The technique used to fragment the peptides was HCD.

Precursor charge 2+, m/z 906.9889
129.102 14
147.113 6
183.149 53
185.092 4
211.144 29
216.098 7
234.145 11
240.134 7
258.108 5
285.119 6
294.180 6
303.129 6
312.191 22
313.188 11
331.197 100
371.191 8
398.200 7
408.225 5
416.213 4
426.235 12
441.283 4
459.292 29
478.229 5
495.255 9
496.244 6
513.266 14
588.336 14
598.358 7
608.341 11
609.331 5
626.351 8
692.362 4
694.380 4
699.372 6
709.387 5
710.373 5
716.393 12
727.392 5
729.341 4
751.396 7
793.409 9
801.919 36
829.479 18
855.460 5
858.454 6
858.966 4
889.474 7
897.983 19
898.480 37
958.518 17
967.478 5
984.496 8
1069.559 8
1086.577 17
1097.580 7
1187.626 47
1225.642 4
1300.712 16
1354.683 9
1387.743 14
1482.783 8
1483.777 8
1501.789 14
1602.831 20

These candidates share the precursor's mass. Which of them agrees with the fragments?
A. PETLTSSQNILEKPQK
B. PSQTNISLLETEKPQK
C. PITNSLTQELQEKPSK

Best fit: C
Matching the b and y ions to the spectrum gives 2 for A, 3 for B and 30 for C.

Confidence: confident, 99%
Ion assignments: [(147.113, "y1 +K"), (234.145, "y2 +S"), (331.197, "y3 +P"), (459.292, "y4 +K"), (588.336, "y5 +E"), (716.393, "y6 +Q"), (829.479, "y7 +L"), (958.518, "y8 +E"), (1086.577, "y9 +Q"), (1187.626, "y10 +T"), (1300.712, "y11 +L"), (1387.743, "y12 +S"), (694.380, "y12 2+"), (1501.789, "y13 +N"), (751.396, "y13 2+"), (1602.831, "y14 +T"), (801.919, "y14 2+"), (858.454, "y15 2+ +I"), (211.144, "b2 +PI"), (312.191, "b3 +T"), (426.235, "b4 +N"), (513.266, "b5 +S"), (626.351, "b6 +L"), (727.392, "b7 +T"), (855.460, "b8 +Q"), (984.496, "b9 +E"), (1097.580, "b10 +L"), (1225.642, "b11 +Q"), (1354.683, "b12 +E"), (1482.783, "b13 +K"), (129.102, "y1-H2O"), (313.188, "y3-H2O"), (441.283, "y4-H2O"), (699.372, "y6-NH3"), (1069.559, "y9-NH3"), (1483.777, "y13-H2O"), (793.409, "y14-NH3 2+"), (294.180, "b3-H2O"), (408.225, "b4-H2O"), (495.255, "b5-H2O"), (496.244, "b5-NH3"), (608.341, "b6-H2O"), (709.387, "b7-H2O"), (710.373, "b7-NH3"), (967.478, "b9-NH3"), (183.149, "a2"), (598.358, "a6"), (897.983, "prec-H2O 2+"), (898.480, "prec-NH3 2+"), (185.092, "int PS"), (216.098, "int TN"), (258.108, "int QE"), (285.119, "int TNS-H2O"), (303.129, "int TNS"), (371.191, "int QEL"), (416.213, "int ITNS")]